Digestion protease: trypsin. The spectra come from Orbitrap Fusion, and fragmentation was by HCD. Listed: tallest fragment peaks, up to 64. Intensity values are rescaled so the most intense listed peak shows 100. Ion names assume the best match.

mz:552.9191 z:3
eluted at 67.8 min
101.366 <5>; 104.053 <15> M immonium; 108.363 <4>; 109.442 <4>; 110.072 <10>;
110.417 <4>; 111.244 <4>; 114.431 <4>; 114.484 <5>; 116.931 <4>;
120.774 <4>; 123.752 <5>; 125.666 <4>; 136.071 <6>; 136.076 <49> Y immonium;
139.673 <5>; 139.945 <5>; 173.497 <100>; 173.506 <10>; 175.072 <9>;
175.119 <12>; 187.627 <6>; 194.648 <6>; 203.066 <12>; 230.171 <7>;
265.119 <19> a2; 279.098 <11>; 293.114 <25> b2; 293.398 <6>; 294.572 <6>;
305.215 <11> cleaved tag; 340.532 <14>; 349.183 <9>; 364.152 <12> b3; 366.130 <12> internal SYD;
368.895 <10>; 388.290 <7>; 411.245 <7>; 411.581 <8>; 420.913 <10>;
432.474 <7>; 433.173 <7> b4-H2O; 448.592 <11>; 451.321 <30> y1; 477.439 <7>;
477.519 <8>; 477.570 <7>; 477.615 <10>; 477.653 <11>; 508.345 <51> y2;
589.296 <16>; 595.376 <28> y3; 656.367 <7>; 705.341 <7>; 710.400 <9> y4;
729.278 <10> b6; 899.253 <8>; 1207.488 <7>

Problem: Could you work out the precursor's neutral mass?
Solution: 1655.735 Da, found by subtracting 1.00728 from the m/z and multiplying the difference by 3.

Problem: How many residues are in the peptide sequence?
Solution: 12 amino acid residues.

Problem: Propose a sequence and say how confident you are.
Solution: YEASYDMSDSGK(+304.21)
Posterior probability: 0.99

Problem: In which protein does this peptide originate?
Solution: ATP-dependent 6-phosphofructokinase, platelet type (Pfkp, Q9WUA3), residues 763 to 774.

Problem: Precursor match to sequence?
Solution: Calculation gives m/z 552.9176, hence an error of +2.7 ppm.